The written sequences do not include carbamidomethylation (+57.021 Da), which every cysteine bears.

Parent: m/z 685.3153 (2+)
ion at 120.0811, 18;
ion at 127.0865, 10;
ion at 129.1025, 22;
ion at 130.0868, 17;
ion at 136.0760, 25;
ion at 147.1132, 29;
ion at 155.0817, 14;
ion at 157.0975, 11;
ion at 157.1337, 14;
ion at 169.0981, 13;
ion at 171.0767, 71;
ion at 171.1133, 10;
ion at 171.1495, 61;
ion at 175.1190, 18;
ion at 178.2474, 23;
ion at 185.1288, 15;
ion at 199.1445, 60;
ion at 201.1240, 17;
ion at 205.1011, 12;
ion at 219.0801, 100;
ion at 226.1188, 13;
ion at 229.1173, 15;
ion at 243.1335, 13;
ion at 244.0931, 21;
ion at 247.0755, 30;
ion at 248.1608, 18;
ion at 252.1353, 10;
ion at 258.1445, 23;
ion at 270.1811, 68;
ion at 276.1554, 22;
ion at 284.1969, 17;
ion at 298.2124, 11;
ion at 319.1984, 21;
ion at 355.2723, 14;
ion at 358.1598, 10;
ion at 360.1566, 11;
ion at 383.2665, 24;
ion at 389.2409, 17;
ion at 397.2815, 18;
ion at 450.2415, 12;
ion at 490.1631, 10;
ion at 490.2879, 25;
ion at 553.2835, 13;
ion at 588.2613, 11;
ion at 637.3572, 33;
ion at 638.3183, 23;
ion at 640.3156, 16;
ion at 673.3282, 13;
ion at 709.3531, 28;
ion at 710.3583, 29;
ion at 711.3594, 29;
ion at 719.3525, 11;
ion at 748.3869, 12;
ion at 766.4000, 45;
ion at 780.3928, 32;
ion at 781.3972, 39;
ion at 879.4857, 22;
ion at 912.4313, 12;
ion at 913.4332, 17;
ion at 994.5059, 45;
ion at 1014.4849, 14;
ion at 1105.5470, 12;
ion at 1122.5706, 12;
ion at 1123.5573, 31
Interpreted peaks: 147.1132 y1+, 276.1554 y2+, 389.2409 y3+, 490.2879 y4+, 637.3572 y5+, 766.4000 y6+, 879.4857 y7+, 994.5059 y8+, 1122.5706 y9+, 247.0755 b2+, 490.1631 b4+, 129.1025 y1-H2O+, 130.0868 y1-NH3+, 258.1445 y2-H2O+, 748.3869 y6-H2O+, 1105.5470 y9-NH3+, 219.0801 a2+, 358.1598 internal-DIE, 120.0811 imm(F)
Leading candidate: DMQDIEFTIEK via the M+1 peak
Estimated confidence: tentative
Also possible: DMQ[Deamidated]DIEFTIEK, doubtful
The extra dalton could be deamidation or an isotope peak.
Measured neutral mass: 1368.616 Da (M+1 peak)

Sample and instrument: Material from Moorella thermoacetica ATCC 39073 was analysed. Proteins extracted with 1% SDS and 8 M urea, sonicated, trypsin digested, C18 spin column cleanup; EASY-nano-LC 1200 coupled to Orbitrap Fusion Lumos, DDA, label-free. The sample: strain: ATCC 39073. Protease used: trypsin. Setup: Orbitrap Fusion Lumos, HCD.